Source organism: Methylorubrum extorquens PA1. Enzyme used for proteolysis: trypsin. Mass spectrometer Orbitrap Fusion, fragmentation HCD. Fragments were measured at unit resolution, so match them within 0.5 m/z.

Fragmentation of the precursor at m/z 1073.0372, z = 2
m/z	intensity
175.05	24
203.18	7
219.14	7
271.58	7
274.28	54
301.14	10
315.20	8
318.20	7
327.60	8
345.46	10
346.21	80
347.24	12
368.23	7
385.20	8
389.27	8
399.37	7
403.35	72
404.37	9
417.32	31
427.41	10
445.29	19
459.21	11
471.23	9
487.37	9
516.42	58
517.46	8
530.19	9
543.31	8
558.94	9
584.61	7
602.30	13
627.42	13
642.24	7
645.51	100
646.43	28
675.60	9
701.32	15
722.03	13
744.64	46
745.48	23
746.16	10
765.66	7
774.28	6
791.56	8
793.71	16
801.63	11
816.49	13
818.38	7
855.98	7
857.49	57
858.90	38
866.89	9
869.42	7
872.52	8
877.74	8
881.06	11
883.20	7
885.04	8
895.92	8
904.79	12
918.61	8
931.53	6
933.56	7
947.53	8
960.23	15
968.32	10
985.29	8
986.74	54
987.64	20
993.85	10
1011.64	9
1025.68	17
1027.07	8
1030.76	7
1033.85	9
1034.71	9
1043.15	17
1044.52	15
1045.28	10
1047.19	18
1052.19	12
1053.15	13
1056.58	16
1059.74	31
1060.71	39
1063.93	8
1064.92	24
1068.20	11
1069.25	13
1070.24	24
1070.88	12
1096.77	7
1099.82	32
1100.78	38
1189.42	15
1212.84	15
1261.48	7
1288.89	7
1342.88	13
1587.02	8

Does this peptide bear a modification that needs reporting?
None.

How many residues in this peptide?
The peptide is 18 residues long.

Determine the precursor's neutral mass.
The m/z less the proton mass (1.00728), all multiplied by 2, is 2144.060 Da.

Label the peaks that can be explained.
175.05 y1, 274.28 y2, 403.35 y3, 516.42 y4, 645.51 y5, 744.64 y6, 857.49 y7, 986.74 y8, 1099.82 y9, 1212.84 y10, 793.71 y13^2+, 346.21 b3, 445.29 b4, 675.60 b6, 933.56 b8, 1288.89 b11, 627.42 y5-18, 427.41 b4-18, 543.31 b5-17, 318.20 a3, 417.32 a4, 1063.93 precursor-18^2+, 404.37 y3 M+1, 517.46 y4 M+1, 646.43 y5 M+1, 745.48 y6 M+1, 987.64 y8 M+1

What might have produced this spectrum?
VDMVDDEELLELVELEVR
Assignment confidence: very high
Alternative assignments: -

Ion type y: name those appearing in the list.
y1, y2, y3, y4, y5, y6, y7, y8, y9, y10 and y13.

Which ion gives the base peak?
At m/z 645.51 the ion is y5, which denotes the last 5 residues (ELEVR), charge 1+.

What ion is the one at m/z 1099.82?
That's y9 at m/z 1099.82, in other words the last 9 residues (LELVELEVR), charge 1+.